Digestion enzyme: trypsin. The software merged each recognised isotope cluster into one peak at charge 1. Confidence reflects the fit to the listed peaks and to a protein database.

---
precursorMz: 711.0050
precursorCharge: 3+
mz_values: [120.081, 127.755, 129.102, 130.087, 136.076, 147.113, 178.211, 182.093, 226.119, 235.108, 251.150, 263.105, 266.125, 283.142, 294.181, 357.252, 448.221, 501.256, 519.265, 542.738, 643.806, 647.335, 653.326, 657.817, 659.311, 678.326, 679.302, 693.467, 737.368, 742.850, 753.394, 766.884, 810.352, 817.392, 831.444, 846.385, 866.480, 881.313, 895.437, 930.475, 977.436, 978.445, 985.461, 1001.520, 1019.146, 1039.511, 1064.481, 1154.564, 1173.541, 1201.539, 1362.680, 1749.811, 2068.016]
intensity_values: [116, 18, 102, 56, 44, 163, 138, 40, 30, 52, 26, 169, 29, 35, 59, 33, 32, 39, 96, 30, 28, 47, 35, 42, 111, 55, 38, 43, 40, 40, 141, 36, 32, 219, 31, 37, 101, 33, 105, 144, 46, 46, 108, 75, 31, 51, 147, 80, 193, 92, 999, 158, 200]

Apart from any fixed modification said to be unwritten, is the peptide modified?
Yes. What should be reported: oxidation on M16.

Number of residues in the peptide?
20 residues in total.

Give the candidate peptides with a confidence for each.
VGPQHQAGSDSHLTGM[+15.9949]AFFK (near certain)

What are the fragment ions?
y1 +K = 147.113 | y2 +F = 294.181 | y5 +M[+15.9949]AF = 659.311 | y7 +TG = 817.392 | y8 +L = 930.475 | y10 +SH = 1154.564 | y14²⁺ = 742.850 | y16 +HQ = 1749.811 | b5 = 519.265 | b6 +Q = 647.335 | b10 = 977.436 | b11 +S = 1064.481 | b12 +H = 1201.539 | b13²⁺ +L = 657.817 | b16²⁺ +TGM[+15.9949] = 810.352 | y1-NH3 = 130.087 | y7-CH4SO = 753.394 | y8-CH4SO = 866.480 | b5-H2O = 501.256 | a2 = 129.102 | a12 = 1173.541 | int. GPQ = 283.142 | imm(F) = 120.081 | b10 13C = 978.445

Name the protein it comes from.
poly(A)-specific ribonuclease (SFRICE_021919, A0A2H1VS46, Spodoptera frugiperda), residues 231 to 250; number of other genes with the same peptide: 4.

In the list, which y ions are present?
y1, y2, y5, y7, y8, y10, y14 and y16.

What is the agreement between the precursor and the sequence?
Compared with the calculated m/z (711.0057), the error amounts to -1.0 ppm.